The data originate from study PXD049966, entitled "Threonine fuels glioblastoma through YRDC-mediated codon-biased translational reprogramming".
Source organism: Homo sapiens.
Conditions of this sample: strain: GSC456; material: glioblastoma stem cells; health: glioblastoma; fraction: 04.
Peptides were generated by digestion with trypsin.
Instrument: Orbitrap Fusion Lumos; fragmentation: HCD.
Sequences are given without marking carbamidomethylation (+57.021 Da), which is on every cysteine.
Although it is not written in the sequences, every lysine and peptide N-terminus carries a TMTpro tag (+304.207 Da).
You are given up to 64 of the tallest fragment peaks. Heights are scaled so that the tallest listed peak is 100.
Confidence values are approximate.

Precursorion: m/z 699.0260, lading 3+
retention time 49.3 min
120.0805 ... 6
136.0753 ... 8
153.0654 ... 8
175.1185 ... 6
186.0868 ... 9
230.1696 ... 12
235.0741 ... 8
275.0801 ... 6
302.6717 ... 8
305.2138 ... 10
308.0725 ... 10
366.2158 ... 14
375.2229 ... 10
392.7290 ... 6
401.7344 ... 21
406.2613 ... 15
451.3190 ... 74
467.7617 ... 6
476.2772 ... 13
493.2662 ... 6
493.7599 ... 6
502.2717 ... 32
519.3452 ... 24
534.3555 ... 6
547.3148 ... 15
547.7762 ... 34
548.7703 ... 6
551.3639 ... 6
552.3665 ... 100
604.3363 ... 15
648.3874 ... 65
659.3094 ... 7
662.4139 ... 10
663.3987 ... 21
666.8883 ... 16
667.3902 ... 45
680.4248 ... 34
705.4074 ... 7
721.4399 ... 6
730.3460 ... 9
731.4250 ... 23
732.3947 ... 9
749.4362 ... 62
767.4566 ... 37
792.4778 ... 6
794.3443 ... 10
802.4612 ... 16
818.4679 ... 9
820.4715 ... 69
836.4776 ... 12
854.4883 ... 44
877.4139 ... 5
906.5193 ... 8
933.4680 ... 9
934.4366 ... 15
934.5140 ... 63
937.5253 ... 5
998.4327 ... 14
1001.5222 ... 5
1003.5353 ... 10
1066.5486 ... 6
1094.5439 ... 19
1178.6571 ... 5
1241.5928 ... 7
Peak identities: 451.3190 -> y1 +K | 552.3665 -> y2 +T | 680.4248 -> y3 +Q | 767.4566 -> y4 +S | 854.4883 -> y5 +S | 1001.5222 -> y6 +M[Oxidation] | 406.2613 -> b1 +T | 519.3452 -> b2 +L | 648.3874 -> b3 +E | 749.4362 -> b4 +T | 820.4715 -> b5 +A | 934.5140 -> b6 +N | 1094.5439 -> b7 +C | 534.3555 -> y2-H2O | 662.4139 -> y3-H2O | 663.3987 -> y3-NH3 | 375.2229 -> y4-H2O^2 | 836.4776 -> y5-H2O | 937.5253 -> y6-CH4SO | 731.4250 -> b4-H2O | 802.4612 -> b5-H2O | 721.4399 -> a4 | 792.4778 -> a5 | 906.5193 -> a6 | 1066.5486 -> a7 | 186.0868 -> int(AN) | 235.0741 -> int(M[Oxidation]S) | 275.0801 -> int(NC) | 308.0725 -> int(CM[Oxidation]) | 305.2138 -> whole tag
Top hit: TLETANCM[Oxidation]SSQTK
Estimated probability: 99%
PTMs: oxidation on M8 | Formula: C73[13C]14H149N19[15N]4O31S2 | Calculated mass: 2094.0582 Da | Error: -1.0 ppm | Protein match: Carnitine O-palmitoyltransferase 1, liver isoform (CPT1A, P50416) | Location: 90-102 | Organism: Homo sapiens | Measured neutral mass: 2094.056 Da
Probably mixed in: GNAGQSNYGFANSAM[Oxidation]ER [z=3] - 175.1185 -> y1 | 476.2772 -> b2 | 547.3148 -> b3 | 604.3363 -> b4 | 732.3947 -> b5 | 794.3443 -> y7 | 933.4680 -> b7 | 998.4327 -> y9